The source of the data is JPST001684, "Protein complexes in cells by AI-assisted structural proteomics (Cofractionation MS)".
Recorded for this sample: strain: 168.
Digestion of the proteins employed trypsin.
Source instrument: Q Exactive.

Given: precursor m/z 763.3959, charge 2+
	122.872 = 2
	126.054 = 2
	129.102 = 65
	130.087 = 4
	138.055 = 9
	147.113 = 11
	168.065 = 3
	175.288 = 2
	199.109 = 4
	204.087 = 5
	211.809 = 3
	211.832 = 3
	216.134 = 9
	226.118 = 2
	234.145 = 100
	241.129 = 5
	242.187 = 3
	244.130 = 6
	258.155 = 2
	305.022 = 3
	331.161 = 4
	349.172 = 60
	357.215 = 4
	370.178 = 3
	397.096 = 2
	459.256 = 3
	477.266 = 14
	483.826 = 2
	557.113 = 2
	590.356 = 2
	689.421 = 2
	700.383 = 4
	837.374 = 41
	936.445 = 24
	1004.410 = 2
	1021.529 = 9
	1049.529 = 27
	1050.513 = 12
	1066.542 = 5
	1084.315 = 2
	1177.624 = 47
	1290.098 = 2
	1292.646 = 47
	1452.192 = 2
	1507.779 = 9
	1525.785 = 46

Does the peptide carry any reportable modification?
Modified: yes (deamidation on N11).

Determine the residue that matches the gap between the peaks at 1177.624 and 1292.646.
A residue mass of 115.027, that of asparagine (N) with deamidation, matches the observed gap of 115.022.

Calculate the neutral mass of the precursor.
The expression (m/z − 1.00728) × 2 evaluates to 1524.777 Da.

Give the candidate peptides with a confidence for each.
TRETYADVIKN(+0.98)SK
Match probability: 99%
Other possibilities: none in contention

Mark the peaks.
147.113 y1+
234.145 y2+
349.172 y3+
477.266 y4+
590.356 y5+
689.421 y6+
258.155 b2+
837.374 b7+
936.445 b8+
1049.529 b9+
1177.624 b10+
1292.646 b11+
129.102 y1-H2O+
130.087 y1-NH3+
216.134 y2-H2O+
331.161 y3-H2O+
459.256 y4-H2O+
1021.529 y9-NH3+
241.129 b2-NH3+
370.178 b3-NH3+
1525.785 prec+
242.187 internal-IK
244.130 internal-KN(+0.98)
357.215 internal-IKN(+0.98)

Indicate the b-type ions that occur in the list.
b2, b7, b8, b9, b10 and b11.

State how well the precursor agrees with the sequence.
The deviation from the calculated m/z of 763.3965 is -0.7 ppm.

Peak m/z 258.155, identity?
m/z 258.155 is assigned as b2+, that is, the first 2 residues (TR), charge 1+.

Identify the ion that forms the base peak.
m/z 234.145 is assigned as y2+, that is, the last 2 residues (SK), charge 1+.